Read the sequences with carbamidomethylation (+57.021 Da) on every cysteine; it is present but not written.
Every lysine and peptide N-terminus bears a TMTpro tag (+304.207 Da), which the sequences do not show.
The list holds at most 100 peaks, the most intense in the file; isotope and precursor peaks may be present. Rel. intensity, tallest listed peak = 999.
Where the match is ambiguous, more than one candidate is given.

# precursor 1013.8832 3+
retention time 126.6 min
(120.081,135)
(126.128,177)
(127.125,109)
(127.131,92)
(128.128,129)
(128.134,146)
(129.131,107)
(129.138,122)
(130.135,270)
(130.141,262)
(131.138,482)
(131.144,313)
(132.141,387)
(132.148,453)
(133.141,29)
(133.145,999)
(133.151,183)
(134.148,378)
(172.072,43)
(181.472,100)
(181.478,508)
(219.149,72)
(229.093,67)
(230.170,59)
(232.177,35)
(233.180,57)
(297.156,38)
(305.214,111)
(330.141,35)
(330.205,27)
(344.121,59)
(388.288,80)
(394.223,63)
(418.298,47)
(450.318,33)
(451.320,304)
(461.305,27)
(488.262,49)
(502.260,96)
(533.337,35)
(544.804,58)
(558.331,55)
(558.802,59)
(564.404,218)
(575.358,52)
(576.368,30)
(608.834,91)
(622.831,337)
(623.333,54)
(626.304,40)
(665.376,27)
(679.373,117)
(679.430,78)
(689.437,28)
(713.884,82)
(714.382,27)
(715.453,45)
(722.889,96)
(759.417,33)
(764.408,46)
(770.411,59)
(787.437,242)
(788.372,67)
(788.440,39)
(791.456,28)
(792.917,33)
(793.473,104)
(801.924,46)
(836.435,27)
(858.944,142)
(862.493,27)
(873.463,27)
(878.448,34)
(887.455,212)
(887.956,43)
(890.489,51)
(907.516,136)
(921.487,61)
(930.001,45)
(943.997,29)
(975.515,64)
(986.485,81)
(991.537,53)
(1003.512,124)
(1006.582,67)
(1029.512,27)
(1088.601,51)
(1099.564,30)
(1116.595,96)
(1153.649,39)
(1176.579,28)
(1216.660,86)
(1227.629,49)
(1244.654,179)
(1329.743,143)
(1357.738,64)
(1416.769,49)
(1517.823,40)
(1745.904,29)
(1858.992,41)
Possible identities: {"NRPDSELQLSTGNGLFVNNDLK": "99%"}
Formula: C119[13C]14H217N33[15N]4O43; Intensity explained: 81%; Cleavages seen: 17 of 21; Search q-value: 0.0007; Specificity: one end was not made by the enzyme; Stretches of unproven order: N1-R2, P3-D4, S5-E6, T11-G12
Peak annotations: immonium F 120.081, tag reporter 126.128, tag reporter 127.125, tag reporter 127.131, tag reporter 128.128, tag reporter 128.134, tag reporter 129.131, tag reporter 129.138, tag reporter 130.135, tag reporter 130.141, tag reporter 131.138, tag reporter 131.144, tag reporter 132.141, tag reporter 132.148, tag reporter 133.141, tag reporter 133.145, tag reporter 133.151, tag reporter 134.148, GN internal 172.072, NN internal 229.093, tag ion 305.214, TGNG internal 330.141, NND internal 344.121, b4++ 394.223, y1+ 451.320, b6++ 502.260, b2-NH3+ 558.331, b7++ 558.802, y2+ 564.404, b2+ 575.358, b8++ 622.831, b8++ M+1 623.333, b9++ 679.373, y3+ 679.430, b10-H2O++ 713.884, b10-H2O++ M+1 714.382, b10++ 722.889, b11-H2O++ 764.408, b4-NH3+ 770.411, b4+ 787.437, b4+ M+1 788.440, b12-H2O++ 792.917, y4+ 793.473, b12++ 801.924, b13++ 858.944, b14-H2O++ 878.448, b14++ 887.455, b14++ M+1 887.956, y5-NH3+ 890.489, y5+ 907.516, b15++ 943.997, a6+ 975.515, b6-NH3+ 986.485, b6+ 1003.512, y6+ 1006.582, a7+ 1088.601, b7-NH3+ 1099.564, b7+ 1116.595, y7+ 1153.649, a8+ 1216.660, b8-NH3+ 1227.629, b8+ 1244.654, a9+ 1329.743, b9+ 1357.738

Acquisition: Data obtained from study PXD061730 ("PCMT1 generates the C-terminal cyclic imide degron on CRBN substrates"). Species in the dataset: Homo sapiens and Mus musculus. Recorded for this sample: run type: fraction series; material: hippocampus; tmt channels: wild type and Crbn knockout mice (4 each); fraction: 10. Protein digestion was performed with trypsin. Fragmentation: HCD; instrument: Orbitrap Eclipse.